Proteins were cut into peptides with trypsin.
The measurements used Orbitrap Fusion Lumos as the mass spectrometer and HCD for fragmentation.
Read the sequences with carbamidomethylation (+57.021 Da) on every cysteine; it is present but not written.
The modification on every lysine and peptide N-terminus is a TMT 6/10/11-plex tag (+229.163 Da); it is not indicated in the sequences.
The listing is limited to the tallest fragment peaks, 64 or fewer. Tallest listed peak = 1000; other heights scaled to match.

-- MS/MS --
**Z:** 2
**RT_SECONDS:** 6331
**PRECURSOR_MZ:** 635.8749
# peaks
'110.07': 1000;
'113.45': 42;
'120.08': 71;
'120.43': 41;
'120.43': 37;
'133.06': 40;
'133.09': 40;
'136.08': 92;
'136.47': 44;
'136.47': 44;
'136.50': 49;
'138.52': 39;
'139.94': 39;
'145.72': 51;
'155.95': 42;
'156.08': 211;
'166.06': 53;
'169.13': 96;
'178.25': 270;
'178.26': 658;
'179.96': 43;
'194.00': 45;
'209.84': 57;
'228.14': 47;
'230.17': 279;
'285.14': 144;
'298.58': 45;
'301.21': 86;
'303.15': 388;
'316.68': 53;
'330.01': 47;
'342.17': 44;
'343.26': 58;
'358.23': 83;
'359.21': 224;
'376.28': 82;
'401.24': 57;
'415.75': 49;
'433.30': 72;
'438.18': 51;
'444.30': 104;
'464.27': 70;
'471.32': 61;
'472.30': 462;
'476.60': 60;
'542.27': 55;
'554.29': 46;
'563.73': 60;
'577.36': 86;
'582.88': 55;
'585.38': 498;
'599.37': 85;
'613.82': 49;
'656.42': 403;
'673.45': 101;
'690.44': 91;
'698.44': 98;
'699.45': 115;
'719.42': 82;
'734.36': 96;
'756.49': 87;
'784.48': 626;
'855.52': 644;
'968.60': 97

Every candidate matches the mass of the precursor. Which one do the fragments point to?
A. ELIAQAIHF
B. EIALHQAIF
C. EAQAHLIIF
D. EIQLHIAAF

Answer: A (ELIAQAIHF). Matched fragment ions of the b and y series: 8 for A, 3 for B, 1 for C and 2 for D.

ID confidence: 0.99
Annotation: H immonium at 110.07; F immonium at 120.08; tag ion at 230.17; y2-H2O at 285.14; y2 at 303.15; b1 at 359.21; a2 at 444.30; b2 at 472.30; b3 at 585.38; b4 at 656.42; a5 at 756.49; b5 at 784.48; b6 at 855.52; b7 at 968.60